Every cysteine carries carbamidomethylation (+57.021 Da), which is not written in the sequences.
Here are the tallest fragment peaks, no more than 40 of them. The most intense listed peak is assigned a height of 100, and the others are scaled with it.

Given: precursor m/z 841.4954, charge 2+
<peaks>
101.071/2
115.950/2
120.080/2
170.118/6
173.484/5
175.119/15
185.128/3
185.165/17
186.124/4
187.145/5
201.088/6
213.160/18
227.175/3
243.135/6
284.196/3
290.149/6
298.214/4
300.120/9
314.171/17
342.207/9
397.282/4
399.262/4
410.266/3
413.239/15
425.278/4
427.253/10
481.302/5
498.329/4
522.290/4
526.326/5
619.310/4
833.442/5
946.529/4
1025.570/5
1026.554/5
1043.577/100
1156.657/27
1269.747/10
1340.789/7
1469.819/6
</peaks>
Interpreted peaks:
mz,ion
175.119,y1
290.149,y2
619.310,y5
833.442,y6
946.529,y7
1043.577,y8
522.290,y8++
1156.657,y9
1269.747,y10
1340.789,y11
1469.819,y12
213.160,b2
342.207,b3
413.239,b4
526.326,b5
1025.570,y8-H2O
1026.554,y8-NH3
185.165,a2
498.329,a5
185.128,internal AL
201.088,internal EA
227.175,internal LL
243.135,internal LE
298.214,internal ALL
314.171,internal LEA
425.278,internal PLK(+86.04)
Possible identities:
1. VLEALLPLK(+86.04)SLEDR, 0.90
Formula: C76H132N18O24; Theoretical neutral mass: 1680.9662 Da; Precursor mass error: +6.0 ppm; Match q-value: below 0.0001; Source protein: Fatty acid synthase (Fasn, P19096); Stretches of unproven order: V1-L2, S10-E12

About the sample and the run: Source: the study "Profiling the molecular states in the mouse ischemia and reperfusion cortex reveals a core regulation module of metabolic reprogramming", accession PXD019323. The sample derives from Mus musculus. Peptides were produced with trypsin as the protease. Note that the data were acquired on Q Exactive Plus with HCD fragmentation.